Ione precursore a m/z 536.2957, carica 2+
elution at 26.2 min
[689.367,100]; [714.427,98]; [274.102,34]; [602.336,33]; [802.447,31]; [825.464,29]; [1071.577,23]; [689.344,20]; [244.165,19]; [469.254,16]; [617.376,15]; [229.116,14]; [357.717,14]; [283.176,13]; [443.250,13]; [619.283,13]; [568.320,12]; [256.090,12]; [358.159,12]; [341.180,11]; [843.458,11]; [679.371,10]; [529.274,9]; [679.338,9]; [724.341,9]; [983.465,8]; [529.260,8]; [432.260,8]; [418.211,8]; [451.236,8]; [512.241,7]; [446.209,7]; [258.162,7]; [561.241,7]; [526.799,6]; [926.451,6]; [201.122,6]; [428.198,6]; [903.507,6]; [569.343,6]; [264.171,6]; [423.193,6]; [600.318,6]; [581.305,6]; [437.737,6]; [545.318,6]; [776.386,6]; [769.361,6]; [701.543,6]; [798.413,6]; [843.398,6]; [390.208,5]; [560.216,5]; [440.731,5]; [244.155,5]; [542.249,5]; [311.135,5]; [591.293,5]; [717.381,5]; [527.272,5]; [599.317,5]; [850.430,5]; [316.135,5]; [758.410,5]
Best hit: DLEPGKWVK
Match probability: 99%
Close rivals: none in contention
Formula: C50H78N12O14
Theoretical neutral mass: 1070.5760 Da
Precursor mass error: +0.7 ppm
Share of listed intensity explained: 34%
Bond coverage: 5 of 8
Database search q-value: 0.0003
From protein: Inorganic pyrophosphatase (ppa, Q57AR2)
Protein positions: 144-152
Protein's organism: Brucella abortus
Observed mass: 1070.577 Da
Residues whose order the peaks leave open: D1-L2, W7-K9
Assigned peaks:
[689.367,100] <?>; [714.427,98] <y6>; [274.102,34] <?>; [602.336,33] <?>; [802.447,31] <?>; [825.464,29] <y7-H2O>; [1071.577,23] <precursor>; [689.344,20] <?>; [244.165,19] <?>; [469.254,16] <PGKW internal>; [617.376,15] <y5>; [229.116,14] <b2>; [357.717,14] <y6^2>; [283.176,13] <PGK internal>; [443.250,13] <?>; [619.283,13] <?>; [568.320,12] <PGKWV internal>; [256.090,12] <?>; [358.159,12] <b3>; [341.180,11] <?>; [843.458,11] <y7>; [679.371,10] <?>; [529.274,9] <?>; [679.338,9] <?>; [724.341,9] <?>; [983.465,8] <?>; [529.260,8] <?>; [432.260,8] <y3>; [418.211,8] <?>; [451.236,8] <?>; [512.241,7] <b5>; [446.209,7] <?>; [258.162,7] <?>; [561.241,7] <?>; [526.799,6] <?>; [926.451,6] <?>; [201.122,6] <a2>; [428.198,6] <?>; [903.507,6] <?>; [569.343,6] <?>; [264.171,6] <?>; [423.193,6] <?>; [600.318,6] <?>; [581.305,6] <?>; [437.737,6] <?>; [545.318,6] <?>; [776.386,6] <?>; [769.361,6] <?>; [701.543,6] <?>; [798.413,6] <?>; [843.398,6] <?>; [390.208,5] <?>; [560.216,5] <?>; [440.731,5] <?>; [244.155,5] <?>; [542.249,5] <?>; [311.135,5] <?>; [591.293,5] <?>; [717.381,5] <?>; [527.272,5] <?>; [599.317,5] <?>; [850.430,5] <?>; [316.135,5] <?>; [758.410,5] <?>

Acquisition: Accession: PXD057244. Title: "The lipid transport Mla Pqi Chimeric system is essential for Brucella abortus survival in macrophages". This one is from Brucella abortus. Proteins were subjected to digestion with trypsin. Run on timsTOF Pro.